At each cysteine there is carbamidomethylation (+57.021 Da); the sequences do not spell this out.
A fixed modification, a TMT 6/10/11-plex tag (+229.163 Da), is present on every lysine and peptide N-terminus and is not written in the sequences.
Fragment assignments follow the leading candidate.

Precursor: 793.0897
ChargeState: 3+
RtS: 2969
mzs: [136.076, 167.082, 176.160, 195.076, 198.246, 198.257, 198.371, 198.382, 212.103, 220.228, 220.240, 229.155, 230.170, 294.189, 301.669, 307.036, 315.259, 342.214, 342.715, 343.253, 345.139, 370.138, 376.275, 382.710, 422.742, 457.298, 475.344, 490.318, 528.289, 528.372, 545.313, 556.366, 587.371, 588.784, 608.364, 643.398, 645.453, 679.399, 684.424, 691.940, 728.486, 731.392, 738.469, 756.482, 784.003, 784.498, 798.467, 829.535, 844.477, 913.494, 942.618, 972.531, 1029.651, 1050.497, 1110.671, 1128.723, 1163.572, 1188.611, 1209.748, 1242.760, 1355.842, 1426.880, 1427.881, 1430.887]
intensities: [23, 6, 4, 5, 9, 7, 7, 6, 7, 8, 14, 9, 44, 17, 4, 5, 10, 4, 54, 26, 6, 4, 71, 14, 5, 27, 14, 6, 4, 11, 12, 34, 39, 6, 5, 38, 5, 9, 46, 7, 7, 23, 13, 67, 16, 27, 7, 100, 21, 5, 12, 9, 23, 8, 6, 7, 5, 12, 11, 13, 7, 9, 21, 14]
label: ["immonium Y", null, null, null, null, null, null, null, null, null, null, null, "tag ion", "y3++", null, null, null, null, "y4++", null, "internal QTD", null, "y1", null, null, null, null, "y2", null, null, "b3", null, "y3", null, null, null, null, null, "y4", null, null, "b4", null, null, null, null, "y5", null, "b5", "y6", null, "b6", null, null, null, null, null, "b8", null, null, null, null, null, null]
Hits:
1. SLDWIQTDYLDNPPNK (0.98)
PTMs: only the fixed ones
Chemical formula: C102[13C]8H167N23[15N]2O33
Monoisotopic mass: 2376.2367 Da
Error: +4.4 ppm
Explained intensity: 37%
Cleavages seen: 11 of 15
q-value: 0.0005
From protein: Menaquinol oxidoreductase (DQK91_17335, A0A6P1ZDW8)
Position in protein: 70-85
Taxon: Oceanidesulfovibrio marinus
Precursor neutral mass: 2376.247 Da
Residues the ladder does not order: S1-D3, T7-D8, Y9-L10

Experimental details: Biological source: Oceanidesulfovibrio marinus. Experimental condition: run type: fraction series; strain: CS1; material: cells. Protease used: trypsin. Run on Q Exactive Plus, fragmented with HCD.